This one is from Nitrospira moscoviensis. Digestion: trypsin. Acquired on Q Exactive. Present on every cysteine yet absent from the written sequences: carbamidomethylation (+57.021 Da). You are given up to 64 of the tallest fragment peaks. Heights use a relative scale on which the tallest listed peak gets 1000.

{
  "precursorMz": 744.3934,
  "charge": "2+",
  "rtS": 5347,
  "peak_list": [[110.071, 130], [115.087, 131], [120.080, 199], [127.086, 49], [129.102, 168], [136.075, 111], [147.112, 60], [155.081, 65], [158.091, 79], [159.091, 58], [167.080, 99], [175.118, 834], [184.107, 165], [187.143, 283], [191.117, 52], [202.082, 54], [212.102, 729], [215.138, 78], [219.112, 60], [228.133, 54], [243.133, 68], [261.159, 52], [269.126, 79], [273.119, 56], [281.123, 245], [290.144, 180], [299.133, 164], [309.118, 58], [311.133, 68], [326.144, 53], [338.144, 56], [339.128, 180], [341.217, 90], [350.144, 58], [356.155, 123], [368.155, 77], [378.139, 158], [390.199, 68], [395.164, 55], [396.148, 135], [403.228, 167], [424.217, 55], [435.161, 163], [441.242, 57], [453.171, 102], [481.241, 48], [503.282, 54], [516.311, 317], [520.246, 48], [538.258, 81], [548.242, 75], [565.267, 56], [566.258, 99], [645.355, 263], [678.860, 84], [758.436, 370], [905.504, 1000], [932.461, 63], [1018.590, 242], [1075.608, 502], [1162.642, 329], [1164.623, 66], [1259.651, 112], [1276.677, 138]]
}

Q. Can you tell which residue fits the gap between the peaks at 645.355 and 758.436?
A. The residue mass of leucine or isoleucine (L/I) is 113.084, which matches the gap of 113.081.

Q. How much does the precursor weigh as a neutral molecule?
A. The value is 1486.772 Da, the product of (m/z − 1.00728) and 2.

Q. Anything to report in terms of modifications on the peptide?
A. Nope.

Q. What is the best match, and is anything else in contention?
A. GGPNSGIFLELIDR
Conf.: almost certain

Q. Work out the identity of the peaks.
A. 905.504 -> y7, 175.118 -> y1, 212.102 -> b3, 1075.608 -> y9, 758.436 -> y6, 1162.642 -> y10, 516.311 -> y4, 645.355 -> y5, 281.123 -> PNS-H2O internal, 1018.590 -> y8, 120.080 -> F immonium, 290.144 -> y2, 403.228 -> y3, 184.107 -> a3, 299.133 -> PNS internal, 1276.677 -> y11, 396.148 -> b5-NH3, 356.155 -> GPNS internal, 1259.651 -> y11-NH3, 453.171 -> b6-NH3, 566.258 -> b7-NH3, 678.860 -> y12-NH3 2+, 158.091 -> y1-NH3, 215.138 -> LE-CO internal, 390.199 -> FLE internal, 243.133 -> LE internal, 155.081 -> GP internal, 309.118 -> b4-NH3, 273.119 -> y2-NH3, 565.267 -> b7-H2O, 395.164 -> b5-H2O, 202.082 -> NS internal, 503.282 -> IFLE internal, 326.144 -> b4, 261.159 -> IF internal, 127.086 -> GP-CO internal